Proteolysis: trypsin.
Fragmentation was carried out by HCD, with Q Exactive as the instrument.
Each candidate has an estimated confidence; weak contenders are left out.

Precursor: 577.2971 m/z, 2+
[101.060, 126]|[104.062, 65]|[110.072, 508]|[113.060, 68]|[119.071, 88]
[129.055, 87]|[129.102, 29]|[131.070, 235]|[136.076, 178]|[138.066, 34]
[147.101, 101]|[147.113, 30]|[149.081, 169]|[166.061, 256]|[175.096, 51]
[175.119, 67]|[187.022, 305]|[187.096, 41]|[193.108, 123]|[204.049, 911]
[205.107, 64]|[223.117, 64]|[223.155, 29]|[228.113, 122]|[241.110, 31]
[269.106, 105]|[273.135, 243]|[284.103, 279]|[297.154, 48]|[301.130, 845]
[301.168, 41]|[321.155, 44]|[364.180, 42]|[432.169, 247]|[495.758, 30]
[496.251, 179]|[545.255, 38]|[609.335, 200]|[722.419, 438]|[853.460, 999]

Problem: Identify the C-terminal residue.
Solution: Arginine, i.e. R.

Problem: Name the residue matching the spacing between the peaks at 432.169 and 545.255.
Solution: A residue mass of 113.084, that of leucine or isoleucine (L/I), matches the observed gap of 113.086.

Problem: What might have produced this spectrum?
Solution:
- YHMLLGTYR	0.99

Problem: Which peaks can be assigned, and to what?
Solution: 175.119 is y1, 496.251 is y4, 609.335 is y5, 722.419 is y6, 853.460 is y7, 495.758 is y8^2, 301.130 is b2, 432.169 is b3, 545.255 is b4, 321.155 is y2-NH3, 241.110 is HM-CO internal, 269.106 is HM internal, 110.072 is immonium H, 136.076 is immonium Y

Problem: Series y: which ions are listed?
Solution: y1, y4, y5, y6, y7 and y8.

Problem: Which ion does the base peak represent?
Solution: For m/z 853.460, the assignment is y7: the last 7 residues (MLLGTYR), charge 1+.

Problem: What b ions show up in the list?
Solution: b2, b3 and b4.